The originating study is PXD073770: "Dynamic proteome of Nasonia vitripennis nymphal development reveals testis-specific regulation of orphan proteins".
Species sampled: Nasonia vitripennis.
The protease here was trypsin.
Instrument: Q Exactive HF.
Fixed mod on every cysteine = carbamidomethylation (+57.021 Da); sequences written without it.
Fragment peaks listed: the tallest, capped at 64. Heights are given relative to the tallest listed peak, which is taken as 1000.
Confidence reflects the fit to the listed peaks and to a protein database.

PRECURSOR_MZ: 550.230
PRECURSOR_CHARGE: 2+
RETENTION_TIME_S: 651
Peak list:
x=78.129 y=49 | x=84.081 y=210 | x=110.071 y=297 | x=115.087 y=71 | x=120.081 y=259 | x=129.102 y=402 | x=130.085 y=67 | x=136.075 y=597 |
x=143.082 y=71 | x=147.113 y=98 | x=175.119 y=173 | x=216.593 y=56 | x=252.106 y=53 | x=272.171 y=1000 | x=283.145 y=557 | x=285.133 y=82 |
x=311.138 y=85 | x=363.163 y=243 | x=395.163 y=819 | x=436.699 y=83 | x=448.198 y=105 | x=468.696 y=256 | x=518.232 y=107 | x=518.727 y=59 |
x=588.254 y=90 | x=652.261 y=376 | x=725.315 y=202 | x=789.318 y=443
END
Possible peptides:
1) YFHNEM(+15.99)DK, 0.99
PTMs: oxidation on M6
Calculated mass: 1098.4440 Da
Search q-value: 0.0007
From protein: Inosine-5'-monophosphate dehydrogenase (A0A7M7T9R4)
Protein's organism: Nasonia vitripennis
Neutral mass: 1098.445 Da
Order not fixed by the main ion series: N4-D7
Fragment ions: y1 +K at 147.113; y5 at 652.261; y6 +H at 789.318; y6 2+ at 395.163; y7 2+ +F at 468.696; b2 +YF at 311.138; b3 +H at 448.198; y1-H2O at 129.102; y1-NH3 at 130.085; y6-CH4SO at 725.315; y6-CH4SO 2+ at 363.163; y7-CH4SO 2+ at 436.699; a2 at 283.145; parent-CH4SO 2+ at 518.232; int(FH) at 285.133; imm(K-NH3) at 84.081; imm(H) at 110.071; imm(F) at 120.081; imm(Y) at 136.075